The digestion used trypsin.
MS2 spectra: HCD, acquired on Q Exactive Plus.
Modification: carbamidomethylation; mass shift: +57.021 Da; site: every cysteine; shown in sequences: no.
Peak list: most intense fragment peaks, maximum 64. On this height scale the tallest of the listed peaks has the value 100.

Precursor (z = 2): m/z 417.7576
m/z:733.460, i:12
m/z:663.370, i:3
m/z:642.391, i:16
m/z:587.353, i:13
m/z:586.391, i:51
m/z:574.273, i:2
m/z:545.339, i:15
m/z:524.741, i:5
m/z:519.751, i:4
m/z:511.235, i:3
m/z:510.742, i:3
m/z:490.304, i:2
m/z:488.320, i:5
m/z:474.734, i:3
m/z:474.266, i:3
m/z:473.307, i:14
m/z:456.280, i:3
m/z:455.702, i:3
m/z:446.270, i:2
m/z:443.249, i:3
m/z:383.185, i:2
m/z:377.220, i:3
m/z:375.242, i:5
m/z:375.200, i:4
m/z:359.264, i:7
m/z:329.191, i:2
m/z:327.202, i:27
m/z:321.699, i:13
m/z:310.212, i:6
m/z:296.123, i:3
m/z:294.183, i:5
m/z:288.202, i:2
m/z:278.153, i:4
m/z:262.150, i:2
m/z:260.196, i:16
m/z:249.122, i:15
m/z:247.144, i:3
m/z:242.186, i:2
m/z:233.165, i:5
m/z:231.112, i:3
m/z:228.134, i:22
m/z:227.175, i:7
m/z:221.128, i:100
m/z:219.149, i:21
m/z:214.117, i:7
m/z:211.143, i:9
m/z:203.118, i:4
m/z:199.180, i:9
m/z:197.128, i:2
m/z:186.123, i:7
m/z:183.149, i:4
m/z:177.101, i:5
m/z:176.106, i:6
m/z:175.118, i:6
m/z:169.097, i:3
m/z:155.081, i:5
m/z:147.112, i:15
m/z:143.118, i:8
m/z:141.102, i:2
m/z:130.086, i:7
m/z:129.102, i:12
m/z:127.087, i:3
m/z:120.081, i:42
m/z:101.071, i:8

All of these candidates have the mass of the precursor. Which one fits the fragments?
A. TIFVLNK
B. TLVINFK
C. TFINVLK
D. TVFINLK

It's C: TFINVLK. How many b and y ions does each candidate match? 3 for A, 3 for B, 7 for C and 3 for D.

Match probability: 0.90
Not ruled out: TFLNVLK (0.05)
Peaks accounted for (first sequence): a2 at 221.128; y5 at 586.391; immonium F at 120.081; int(INV) at 327.202; int(IN) at 228.134; y2 at 260.196; b2 at 249.122; y1 at 147.112; y4 at 473.307; y6 at 733.460; y1-H2O at 129.102; y3 at 359.264; y1-NH3 at 130.086; int(NV-CO) at 186.123; int(NV) at 214.117; int(FIN) at 375.200; int(FINV) at 474.266; y4-NH3 at 456.280; b2-H2O at 231.112; y2-H2O at 242.186
Likely co-fragmented peptide: LIESPAPGIISR, 3+, precursor 418.25. Ions: y1 at 175.118; b2 at 227.175; y2 at 262.150; b4 at 443.249; y4 at 488.320; y5 at 545.339; y6 at 642.391